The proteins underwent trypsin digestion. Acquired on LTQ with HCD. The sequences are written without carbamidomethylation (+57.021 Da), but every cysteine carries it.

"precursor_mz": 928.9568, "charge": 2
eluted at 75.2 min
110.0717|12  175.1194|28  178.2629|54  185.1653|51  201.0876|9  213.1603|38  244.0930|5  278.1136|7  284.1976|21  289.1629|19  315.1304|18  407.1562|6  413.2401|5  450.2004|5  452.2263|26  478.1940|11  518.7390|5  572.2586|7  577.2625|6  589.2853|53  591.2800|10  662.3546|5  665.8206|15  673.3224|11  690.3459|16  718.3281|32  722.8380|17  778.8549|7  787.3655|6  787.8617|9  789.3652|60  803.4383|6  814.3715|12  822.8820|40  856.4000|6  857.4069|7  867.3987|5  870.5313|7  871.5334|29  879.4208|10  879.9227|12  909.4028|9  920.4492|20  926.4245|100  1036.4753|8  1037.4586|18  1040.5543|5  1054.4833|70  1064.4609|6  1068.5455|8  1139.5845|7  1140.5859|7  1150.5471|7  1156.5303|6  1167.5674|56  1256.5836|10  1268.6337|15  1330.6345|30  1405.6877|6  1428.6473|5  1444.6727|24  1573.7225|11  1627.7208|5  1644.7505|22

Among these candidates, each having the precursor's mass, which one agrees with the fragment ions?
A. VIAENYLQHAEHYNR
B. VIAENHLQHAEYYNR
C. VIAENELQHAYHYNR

Choose A, VIAENYLQHAEHYNR.

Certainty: confident, 99%
Annotation: {"imm H": 110.0717, "y(1)": 175.1194, "a(2)": 185.1653, "internal-AE": 201.0876, "b(2)": 213.1603, "internal-EN": 244.0930, "internal-NY": 278.1136, "b(3)": 284.1976, "y(2)": 289.1629, "internal-AEN": 315.1304, "internal-ENY": 407.1562, "b(4)": 413.2401, "y(3)": 452.2263, "internal-AENY": 478.1940, "y(8)-H2O 2+": 518.7390, "y(4)-NH3": 572.2586, "y(4)": 589.2853, "a(6)": 662.3546, "y(10) 2+": 665.8206, "b(6)-NH3": 673.3224, "b(6)": 690.3459, "y(5)": 718.3281, "y(11) 2+": 722.8380, "y(12)-NH3 2+": 778.8549, "y(12) 2+": 787.3655, "y(12) 2+ isotope": 787.8617, "y(6)": 789.3652, "b(7)": 803.4383, "y(13)-NH3 2+": 814.3715, "y(13) 2+": 822.8820, "y(14) 2+": 879.4208, "y(14) 2+ isotope": 879.9227, "y(7)-NH3": 909.4028, "prec-NH3 2+": 920.4492, "y(7)": 926.4245, "y(8)-H2O": 1036.4753, "y(8)-NH3": 1037.4586, "a(9)": 1040.5543, "y(8)": 1054.4833, "b(9)": 1068.5455, "b(10)": 1139.5845, "b(10) isotope": 1140.5859, "y(9)-NH3": 1150.5471, "y(9)": 1167.5674, "b(11)": 1268.6337, "y(10)": 1330.6345, "b(12)": 1405.6877, "y(11)": 1444.6727, "y(12)": 1573.7225, "y(13)-NH3": 1627.7208, "y(13)": 1644.7505}